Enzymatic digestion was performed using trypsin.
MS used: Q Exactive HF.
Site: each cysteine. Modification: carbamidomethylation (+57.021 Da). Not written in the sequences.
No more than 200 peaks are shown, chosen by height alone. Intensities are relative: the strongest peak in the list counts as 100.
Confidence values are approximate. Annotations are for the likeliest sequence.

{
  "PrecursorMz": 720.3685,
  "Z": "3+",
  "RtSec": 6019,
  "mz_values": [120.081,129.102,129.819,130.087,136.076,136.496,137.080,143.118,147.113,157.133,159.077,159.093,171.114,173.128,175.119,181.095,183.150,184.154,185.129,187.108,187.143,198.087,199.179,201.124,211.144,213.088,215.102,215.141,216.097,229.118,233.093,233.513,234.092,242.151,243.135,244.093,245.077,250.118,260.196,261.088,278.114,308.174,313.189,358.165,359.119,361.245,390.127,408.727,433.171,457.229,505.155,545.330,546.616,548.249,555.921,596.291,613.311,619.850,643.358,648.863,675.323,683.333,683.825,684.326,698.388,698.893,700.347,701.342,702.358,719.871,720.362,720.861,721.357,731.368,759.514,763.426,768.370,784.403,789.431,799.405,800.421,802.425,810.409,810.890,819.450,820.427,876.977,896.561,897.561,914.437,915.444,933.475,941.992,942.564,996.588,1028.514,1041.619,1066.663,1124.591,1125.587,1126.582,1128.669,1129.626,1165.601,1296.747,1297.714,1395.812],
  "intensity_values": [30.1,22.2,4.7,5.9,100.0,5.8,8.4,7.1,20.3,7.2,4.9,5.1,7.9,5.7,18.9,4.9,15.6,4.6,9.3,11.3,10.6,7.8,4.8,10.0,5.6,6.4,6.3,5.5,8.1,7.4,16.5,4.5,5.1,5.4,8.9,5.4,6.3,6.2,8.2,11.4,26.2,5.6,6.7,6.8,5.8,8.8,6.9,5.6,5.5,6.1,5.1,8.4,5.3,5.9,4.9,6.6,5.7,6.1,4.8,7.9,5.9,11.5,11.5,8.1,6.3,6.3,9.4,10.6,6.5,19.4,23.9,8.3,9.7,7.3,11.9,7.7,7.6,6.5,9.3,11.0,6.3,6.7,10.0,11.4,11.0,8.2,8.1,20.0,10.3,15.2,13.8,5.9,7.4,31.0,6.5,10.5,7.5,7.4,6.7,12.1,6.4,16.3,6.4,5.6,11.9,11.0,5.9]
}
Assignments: 147.11 -> y1; 260.20 -> y2; 361.25 -> y3; 896.56 -> y8; 1066.66 -> y10; 648.86 -> y12^2; 698.39 -> y13^2; 819.45 -> y15^2; 876.98 -> y16^2; 278.11 -> b2; 129.10 -> y1-18; 130.09 -> y1-17; 261.09 -> b2-17; 390.13 -> b3-17; 505.16 -> b4-17; 250.12 -> a2; 308.17 -> int AVH; 359.12 -> int NED; 457.23 -> int DLEV; 136.08 -> imm Y; 137.08 -> imm Y+i; 698.89 -> y13^2+i; 897.56 -> y8+i
Proposed peptide: YNEDLEVDDAVHTAILTLK
How sure: almost certain, 99%
Formula: C95H151N23O34; Monoisotopic mass: 2158.0794 Da; Error: +2.0 ppm; Matched intensity: 30%; Bond coverage: 10 of 18; Neutral mass: 2158.084 Da; Residues whose order the peaks leave open: Y1-N2, L5-E6, A10-V11, H12-L16
Probably co-isolated: ALQSVGQIVGEVLK (2+), giving 185.13 -> b2; 313.19 -> b3; 545.33 -> y5; 942.56 -> y9; 1128.67 -> y11